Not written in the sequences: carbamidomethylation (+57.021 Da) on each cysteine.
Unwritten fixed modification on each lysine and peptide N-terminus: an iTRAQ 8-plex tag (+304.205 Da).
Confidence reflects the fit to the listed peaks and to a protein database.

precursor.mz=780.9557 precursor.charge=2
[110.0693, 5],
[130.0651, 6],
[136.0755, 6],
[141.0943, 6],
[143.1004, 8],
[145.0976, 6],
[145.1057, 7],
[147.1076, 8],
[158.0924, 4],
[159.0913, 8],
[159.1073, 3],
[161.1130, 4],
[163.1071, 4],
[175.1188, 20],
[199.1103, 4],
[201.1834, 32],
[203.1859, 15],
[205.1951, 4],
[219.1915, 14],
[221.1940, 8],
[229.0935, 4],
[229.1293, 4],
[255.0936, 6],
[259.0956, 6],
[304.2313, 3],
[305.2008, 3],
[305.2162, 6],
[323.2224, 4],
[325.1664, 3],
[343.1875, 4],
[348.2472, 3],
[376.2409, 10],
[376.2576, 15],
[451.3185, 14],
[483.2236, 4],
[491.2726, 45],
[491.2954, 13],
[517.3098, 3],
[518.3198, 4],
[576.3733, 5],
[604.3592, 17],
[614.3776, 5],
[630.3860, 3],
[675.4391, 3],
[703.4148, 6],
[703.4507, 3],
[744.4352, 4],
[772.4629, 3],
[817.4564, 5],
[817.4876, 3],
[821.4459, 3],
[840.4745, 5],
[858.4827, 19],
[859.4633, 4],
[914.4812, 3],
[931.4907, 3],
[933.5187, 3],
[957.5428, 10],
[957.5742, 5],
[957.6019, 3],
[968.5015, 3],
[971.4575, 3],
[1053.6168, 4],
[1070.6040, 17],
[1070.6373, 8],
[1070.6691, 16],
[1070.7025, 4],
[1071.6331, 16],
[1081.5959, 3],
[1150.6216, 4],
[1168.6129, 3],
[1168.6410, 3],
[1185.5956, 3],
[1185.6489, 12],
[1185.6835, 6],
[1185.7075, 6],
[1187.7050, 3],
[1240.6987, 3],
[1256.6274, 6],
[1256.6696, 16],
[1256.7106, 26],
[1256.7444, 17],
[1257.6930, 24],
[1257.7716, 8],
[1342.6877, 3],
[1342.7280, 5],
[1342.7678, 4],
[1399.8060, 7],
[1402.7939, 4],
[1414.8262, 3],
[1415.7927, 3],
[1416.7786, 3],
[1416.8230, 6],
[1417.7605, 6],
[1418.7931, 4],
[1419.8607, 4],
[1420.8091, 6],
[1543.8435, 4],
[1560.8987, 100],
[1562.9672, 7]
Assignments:
* 158.09 = y1-NH3
* 175.12 = y1
* 229.13 = y2-NH3
* 491.27 = b2
* 517.31 = y5
* 576.37 = a3
* 604.36 = b3
* 630.39 = y6
* 744.44 = y7
* 817.49 = b5
* 840.47 = y8-H2O
* 858.48 = y8
* 914.48 = b6-NH3
* 957.54 = y9
* 1053.62 = y10-NH3
* 1070.64 = y10
* 1168.64 = y11-NH3
* 1185.65 = y11
* 1560.90 = precursor
First choice: ADLVNNLGTIAR, probability 99%
Modifications: only the fixed ones
Chemical formula: C60[13C]7H117N20[15N]O21
Precursor error: +1.9 ppm
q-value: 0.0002
Observed mass: 1559.897 Da
Residues the ladder does not order: G8-A11

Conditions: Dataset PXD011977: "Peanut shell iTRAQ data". Sampled organism(s): Arachis hypogaea. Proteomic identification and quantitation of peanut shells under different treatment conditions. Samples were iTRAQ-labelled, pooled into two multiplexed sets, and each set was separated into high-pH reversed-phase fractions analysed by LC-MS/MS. Sample conditions: run type: fraction series; material: shell; extract: high-pH reversed-phase peptide fraction; itraq channels: mixed treatment conditions. The digest was prepared with trypsin. Run on TripleTOF 5600.